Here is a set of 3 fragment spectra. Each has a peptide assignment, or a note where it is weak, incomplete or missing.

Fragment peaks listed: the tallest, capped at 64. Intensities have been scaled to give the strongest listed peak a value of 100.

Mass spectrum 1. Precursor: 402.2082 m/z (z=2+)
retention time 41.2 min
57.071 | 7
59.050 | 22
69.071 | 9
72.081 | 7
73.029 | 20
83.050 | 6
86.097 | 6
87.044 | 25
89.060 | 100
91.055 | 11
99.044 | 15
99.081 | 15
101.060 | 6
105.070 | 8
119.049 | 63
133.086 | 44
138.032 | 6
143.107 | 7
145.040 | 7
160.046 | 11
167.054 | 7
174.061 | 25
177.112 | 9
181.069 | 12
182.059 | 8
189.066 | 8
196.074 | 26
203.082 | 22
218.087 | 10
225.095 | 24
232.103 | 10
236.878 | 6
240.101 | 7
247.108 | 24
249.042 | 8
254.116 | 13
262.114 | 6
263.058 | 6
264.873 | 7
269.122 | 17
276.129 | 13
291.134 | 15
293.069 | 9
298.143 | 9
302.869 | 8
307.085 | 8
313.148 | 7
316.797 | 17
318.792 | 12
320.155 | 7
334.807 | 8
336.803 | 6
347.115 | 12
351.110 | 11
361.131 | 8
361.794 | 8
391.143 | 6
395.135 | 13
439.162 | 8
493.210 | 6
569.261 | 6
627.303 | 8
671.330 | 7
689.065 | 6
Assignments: -
Call: not identified
Observed mass: 802.402 Da

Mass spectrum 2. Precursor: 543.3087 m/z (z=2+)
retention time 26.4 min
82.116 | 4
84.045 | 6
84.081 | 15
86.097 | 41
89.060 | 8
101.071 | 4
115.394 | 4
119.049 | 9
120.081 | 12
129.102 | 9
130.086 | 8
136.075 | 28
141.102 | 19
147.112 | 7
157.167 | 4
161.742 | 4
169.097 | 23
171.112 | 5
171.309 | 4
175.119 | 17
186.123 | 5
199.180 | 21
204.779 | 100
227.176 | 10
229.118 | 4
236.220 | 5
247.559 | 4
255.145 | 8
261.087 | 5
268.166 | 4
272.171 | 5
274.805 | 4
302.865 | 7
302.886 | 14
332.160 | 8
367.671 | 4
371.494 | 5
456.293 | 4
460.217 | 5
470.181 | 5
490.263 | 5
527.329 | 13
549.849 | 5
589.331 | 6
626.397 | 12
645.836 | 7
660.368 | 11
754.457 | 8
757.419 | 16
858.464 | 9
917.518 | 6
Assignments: 86.097 = Imm-L/I; 136.075 = Imm-Y; 169.097 = b2; 141.102 = a2; 175.119 = y1; 527.329 = y5; 626.397 = y6; 332.160 = b3; 754.457 = y7; 255.145 = y2-NH3; 84.045 = Imm-Q-NH3; 917.518 = y8; 460.217 = b4; 272.171 = y2; 456.293 = y4; 101.071 = Imm-Q
Call: [Delta:H(2)C(2)]-AAYQVAALPR (85%)
Calculated mass: 1084.6029 Da; Matched intensity: 37%; Backbone bonds with an ion: 7 of 9; Observed mass: 1084.603 Da

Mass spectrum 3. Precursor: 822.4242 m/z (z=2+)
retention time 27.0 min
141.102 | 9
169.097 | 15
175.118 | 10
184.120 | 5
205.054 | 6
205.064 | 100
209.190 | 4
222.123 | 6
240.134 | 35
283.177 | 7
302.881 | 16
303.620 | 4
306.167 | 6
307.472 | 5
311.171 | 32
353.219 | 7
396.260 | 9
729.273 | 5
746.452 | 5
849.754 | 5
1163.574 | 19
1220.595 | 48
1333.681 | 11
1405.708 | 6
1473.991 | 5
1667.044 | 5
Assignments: 1220.595 = y11; 240.134 = b3; 311.171 = b4; 1163.574 = y10; 169.097 = b2; 1333.681 = y12; 175.118 = y1; 141.102 = a2; 353.219 = int. PAAI; 283.177 = a4; 222.123 = b3-H2O
Call: APAAIGPYSQAVQ[Deamidated]VDR (45%); APAAIGPYSQ[Deamidated]AVQVDR (40%)
The doubt is over which residue is modified.
Observed mass: 1642.834 Da

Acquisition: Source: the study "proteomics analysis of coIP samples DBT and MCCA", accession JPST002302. The sample derives from Mus musculus. Sample conditions: genotype: wild type; treatment: IgG control pull-down. The peptides result from digestion with trypsin. MS/MS on Q Exactive, fragmentation by HCD.